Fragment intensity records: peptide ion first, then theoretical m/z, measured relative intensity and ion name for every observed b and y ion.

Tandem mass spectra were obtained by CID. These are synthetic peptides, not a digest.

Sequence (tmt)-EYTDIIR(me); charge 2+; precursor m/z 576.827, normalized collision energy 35
{189.135, 0.140} y(1)
{302.219, 0.010} y(2)
{359.213, 0.090} b(1)
{415.303, 0.720} y(3)
{522.276, 0.050} b(2)
{530.330, 0.020} y(4)
{623.324, 0.030} b(3)
{631.377, 0.030} y(5)
{738.351, 1.000} b(4)
{794.441, 0.120} y(6)
{851.435, 0.350} b(5)
{964.519, 0.270} b(6)

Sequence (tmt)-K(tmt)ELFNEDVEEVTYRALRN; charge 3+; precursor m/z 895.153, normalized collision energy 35
{358.739, 0.071} b(2)^2
{415.281, 0.071} b(3)^2
{473.283, 0.071} y(4)
{488.815, 0.167} b(4)^2
{496.785, 0.095} y(8)^2
{545.837, 0.119} b(5)^2
{561.307, 0.167} y(9)^2
{587.428, 0.143} b(1)
{610.358, 0.214} b(6)^2
{625.828, 0.048} y(10)^2
{629.384, 0.048} y(5)
{667.871, 1.000} b(7)^2
{675.362, 0.810} y(11)^2
{716.471, 0.500} b(2)
{717.406, 0.381} b(8)^2
{732.876, 0.310} y(12)^2
{781.927, 0.333} b(9)^2
{792.448, 0.143} y(6)
{797.397, 0.476} y(13)^2
{829.555, 0.405} b(3)
{846.448, 0.738} b(10)^2
{854.418, 0.238} y(14)^2
{895.982, 0.048} b(11)^2
{927.953, 0.095} y(15)^2
{946.506, 0.095} b(12)^2
{976.623, 0.214} b(4)
{984.495, 0.286} y(16)^2
{992.564, 0.119} y(8)
{1028.038, 0.071} b(13)^2
{1049.016, 0.167} y(17)^2
{1090.666, 0.143} b(5)
{1106.089, 0.143} b(14)^2
{1121.606, 0.048} y(9)
{1141.607, 0.095} b(15)^2
{1198.149, 0.214} b(16)^2
{1219.709, 0.310} b(6)
{1276.200, 0.071} b(17)^2
{1334.736, 0.762} b(7)
{1349.717, 0.024} y(11)
{1433.804, 0.024} b(8)
{1562.847, 0.143} b(9)
{1691.889, 0.071} b(10)

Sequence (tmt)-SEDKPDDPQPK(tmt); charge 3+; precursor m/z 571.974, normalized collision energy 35
{237.168, 0.050} y(2)^2
{345.187, 0.030} b(4)^2
{349.724, 0.480} y(4)^2
{376.276, 0.100} y(1)
{407.237, 0.040} y(5)^2
{446.245, 0.030} b(2)
{451.227, 0.050} b(6)^2
{464.750, 0.020} y(6)^2
{473.328, 1.000} y(2)
{508.740, 0.110} b(7)^2
{513.277, 0.310} y(7)^2
{557.267, 0.070} b(8)^2
{561.272, 0.050} b(3)
{601.387, 0.020} y(3)
{621.296, 0.610} b(9)^2
{689.367, 0.200} b(4)
{698.440, 0.090} y(4)
{699.359, 0.030} y(10)^2
{813.467, 0.010} y(5)
{901.446, 0.080} b(6)
{1016.473, 0.380} b(7)
{1025.547, 0.010} y(7)

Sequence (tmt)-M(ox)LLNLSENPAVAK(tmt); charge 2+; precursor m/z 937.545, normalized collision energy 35
{376.276, 0.450} y(1)
{377.206, 0.160} b(1)
{447.313, 0.580} y(2)
{490.290, 0.100} b(2)
{546.381, 0.180} y(3)
{603.374, 0.170} b(3)
{617.418, 0.070} y(4)
{714.471, 1.000} y(5)
{717.417, 0.190} b(4)
{828.514, 0.530} y(6)
{830.501, 0.280} b(5)
{917.533, 0.090} b(6)
{957.557, 0.210} y(7)
{1044.589, 0.680} y(8)
{1046.575, 0.240} b(7)
{1157.673, 0.270} y(9)
{1160.618, 0.470} b(8)
{1257.671, 0.030} b(9)
{1271.716, 0.470} y(10)
{1328.708, 0.090} b(10)
{1384.800, 0.200} y(11)
{1427.777, 0.210} b(11)
{1497.884, 0.160} y(12)
{1498.814, 0.260} b(12)